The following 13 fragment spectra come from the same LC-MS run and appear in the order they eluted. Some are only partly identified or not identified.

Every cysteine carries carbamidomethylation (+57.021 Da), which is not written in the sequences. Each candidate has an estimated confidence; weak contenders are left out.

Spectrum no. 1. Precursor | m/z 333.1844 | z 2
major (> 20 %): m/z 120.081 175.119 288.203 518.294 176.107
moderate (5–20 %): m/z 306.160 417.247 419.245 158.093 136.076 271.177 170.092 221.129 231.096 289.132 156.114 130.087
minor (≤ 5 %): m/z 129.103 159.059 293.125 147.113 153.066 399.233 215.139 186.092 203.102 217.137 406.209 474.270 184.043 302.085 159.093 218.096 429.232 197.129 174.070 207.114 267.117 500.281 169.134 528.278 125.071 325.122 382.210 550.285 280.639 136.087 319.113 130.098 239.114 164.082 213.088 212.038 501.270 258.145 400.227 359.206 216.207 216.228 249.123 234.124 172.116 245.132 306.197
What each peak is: no assignments
Peptide call: unknown

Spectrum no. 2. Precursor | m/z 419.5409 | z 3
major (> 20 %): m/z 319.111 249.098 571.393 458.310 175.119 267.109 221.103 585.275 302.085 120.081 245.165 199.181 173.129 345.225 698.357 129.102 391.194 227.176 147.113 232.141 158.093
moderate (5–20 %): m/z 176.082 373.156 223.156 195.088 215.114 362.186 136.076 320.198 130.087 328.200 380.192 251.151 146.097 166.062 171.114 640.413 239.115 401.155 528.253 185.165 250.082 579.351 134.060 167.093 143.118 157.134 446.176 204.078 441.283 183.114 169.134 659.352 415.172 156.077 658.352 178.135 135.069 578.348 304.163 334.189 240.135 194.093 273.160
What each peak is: no assignments
Peptide call: no confident match

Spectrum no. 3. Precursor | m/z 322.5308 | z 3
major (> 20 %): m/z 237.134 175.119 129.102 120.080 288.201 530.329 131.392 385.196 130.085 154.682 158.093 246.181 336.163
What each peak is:
  246.181 y2 +VK
  129.102 y1-H2O
  130.085 y1-NH3
  120.080 F immonium
Peptide call: KNFKTTVK
ID confidence: weak, 55%

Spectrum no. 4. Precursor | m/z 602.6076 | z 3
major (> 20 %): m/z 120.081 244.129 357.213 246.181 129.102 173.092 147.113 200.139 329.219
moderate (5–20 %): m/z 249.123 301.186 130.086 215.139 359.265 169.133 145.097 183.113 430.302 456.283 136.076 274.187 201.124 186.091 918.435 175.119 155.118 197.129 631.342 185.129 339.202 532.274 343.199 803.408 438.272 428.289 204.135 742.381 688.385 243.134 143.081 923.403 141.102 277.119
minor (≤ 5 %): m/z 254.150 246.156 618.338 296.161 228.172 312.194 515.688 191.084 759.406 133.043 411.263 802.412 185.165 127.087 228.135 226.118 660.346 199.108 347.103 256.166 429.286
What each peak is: no assignments
Peptide call: unidentified

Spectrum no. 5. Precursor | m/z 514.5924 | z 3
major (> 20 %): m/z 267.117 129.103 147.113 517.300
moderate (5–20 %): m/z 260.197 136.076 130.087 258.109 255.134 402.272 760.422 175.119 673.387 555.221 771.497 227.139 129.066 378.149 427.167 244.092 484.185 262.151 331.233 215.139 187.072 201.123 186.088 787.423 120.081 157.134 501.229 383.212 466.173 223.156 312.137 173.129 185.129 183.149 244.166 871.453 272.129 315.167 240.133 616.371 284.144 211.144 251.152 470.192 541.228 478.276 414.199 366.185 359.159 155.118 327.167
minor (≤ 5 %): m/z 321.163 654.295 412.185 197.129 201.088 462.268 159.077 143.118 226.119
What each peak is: no assignments
Peptide call: no peptide assigned

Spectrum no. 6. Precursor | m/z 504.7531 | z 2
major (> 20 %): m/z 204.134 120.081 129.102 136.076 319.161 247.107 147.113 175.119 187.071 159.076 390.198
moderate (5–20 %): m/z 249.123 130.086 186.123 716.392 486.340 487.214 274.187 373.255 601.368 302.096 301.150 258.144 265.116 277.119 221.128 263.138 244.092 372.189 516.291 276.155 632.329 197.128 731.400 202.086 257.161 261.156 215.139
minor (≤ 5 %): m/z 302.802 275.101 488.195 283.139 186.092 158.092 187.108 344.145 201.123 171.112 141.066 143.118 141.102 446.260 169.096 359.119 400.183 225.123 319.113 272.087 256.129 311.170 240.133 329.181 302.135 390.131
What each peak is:
  175.119 y1 +R
  274.187 y2 +V
  373.255 y3 +V
  486.340 y4 +L
  601.368 y5 +D
  716.392 y6 +D
  158.092 y1-NH3
  257.161 y2-NH3
  275.101 b2-H2O
  390.131 b3-H2O
  265.116 a2
  344.145 internal DDL
  136.076 Y immonium
Peptide call: EYDDLVVR
ID confidence: very strong, 98%

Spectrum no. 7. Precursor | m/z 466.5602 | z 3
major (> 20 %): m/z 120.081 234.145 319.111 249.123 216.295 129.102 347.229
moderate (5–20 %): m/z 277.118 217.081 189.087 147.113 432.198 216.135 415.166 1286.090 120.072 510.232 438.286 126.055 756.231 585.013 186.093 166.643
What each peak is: no assignments
Peptide call: none found

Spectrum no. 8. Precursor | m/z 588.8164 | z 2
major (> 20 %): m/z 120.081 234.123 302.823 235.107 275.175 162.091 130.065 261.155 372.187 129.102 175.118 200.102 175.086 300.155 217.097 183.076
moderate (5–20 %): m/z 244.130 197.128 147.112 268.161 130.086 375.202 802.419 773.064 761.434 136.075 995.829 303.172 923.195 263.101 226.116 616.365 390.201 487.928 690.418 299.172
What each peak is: no assignments
Peptide call: unassigned

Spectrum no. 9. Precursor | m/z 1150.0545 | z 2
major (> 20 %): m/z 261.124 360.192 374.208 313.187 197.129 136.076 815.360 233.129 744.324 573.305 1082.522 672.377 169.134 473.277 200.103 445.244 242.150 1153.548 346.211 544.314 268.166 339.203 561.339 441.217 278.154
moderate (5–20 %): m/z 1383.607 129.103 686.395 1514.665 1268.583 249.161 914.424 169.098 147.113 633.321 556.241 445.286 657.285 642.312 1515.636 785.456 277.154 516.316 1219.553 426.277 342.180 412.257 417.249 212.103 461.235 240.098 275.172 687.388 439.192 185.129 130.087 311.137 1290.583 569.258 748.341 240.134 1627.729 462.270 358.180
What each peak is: no assignments
Peptide call: not identified

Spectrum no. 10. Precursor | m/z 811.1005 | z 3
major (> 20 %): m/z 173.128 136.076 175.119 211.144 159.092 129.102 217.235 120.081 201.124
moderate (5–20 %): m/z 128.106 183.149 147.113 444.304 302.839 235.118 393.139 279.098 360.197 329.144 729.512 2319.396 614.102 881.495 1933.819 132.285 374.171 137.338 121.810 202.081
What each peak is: no assignments
Peptide call: unidentified

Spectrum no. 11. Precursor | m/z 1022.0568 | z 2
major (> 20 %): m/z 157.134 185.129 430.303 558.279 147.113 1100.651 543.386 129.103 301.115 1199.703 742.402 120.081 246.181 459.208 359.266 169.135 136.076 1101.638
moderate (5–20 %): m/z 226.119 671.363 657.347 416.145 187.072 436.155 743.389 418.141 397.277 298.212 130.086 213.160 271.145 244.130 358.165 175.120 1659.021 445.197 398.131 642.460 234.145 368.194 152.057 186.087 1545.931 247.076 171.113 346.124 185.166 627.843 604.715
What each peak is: no assignments
Peptide call: unassigned

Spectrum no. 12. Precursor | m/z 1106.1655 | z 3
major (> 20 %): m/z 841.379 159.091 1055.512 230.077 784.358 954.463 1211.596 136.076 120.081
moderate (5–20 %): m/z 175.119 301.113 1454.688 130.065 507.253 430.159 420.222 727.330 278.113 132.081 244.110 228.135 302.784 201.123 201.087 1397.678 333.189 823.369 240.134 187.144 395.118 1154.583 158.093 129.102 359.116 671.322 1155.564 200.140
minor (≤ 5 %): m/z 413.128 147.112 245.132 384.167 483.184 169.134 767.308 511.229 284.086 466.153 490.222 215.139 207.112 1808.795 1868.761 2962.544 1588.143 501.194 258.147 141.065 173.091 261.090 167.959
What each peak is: no assignments
Peptide call: not identified

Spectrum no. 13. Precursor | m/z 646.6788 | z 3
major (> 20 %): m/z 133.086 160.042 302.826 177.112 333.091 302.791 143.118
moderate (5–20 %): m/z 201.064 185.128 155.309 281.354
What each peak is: no assignments
Peptide call: not identified

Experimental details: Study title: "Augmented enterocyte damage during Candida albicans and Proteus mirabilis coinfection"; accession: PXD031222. Species in the dataset: Candida albicans and Proteus mirabilis HI4320. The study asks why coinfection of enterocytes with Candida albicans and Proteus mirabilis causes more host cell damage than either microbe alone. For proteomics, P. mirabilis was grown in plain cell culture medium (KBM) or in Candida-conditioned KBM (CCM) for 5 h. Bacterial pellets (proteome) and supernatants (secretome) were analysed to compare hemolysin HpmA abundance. Pellets were bead-beaten in SDS lysis buffer; supernatants were concentrated on C4 SPE. Proteins were reduced, alkylated, acetone-precipitated and digested with trypsin/LysC. Nano-LC on a 50 cm C18 column, positive ESI, Q Exactive HF data-dependent Top15 HCD, label-free. The sample: strain: HI4320; medium: KBM cell culture medium; treatment: none (unconditioned medium); time: 5 h. Cleaved with trypsin. For these measurements the instrument was Q Exactive HF.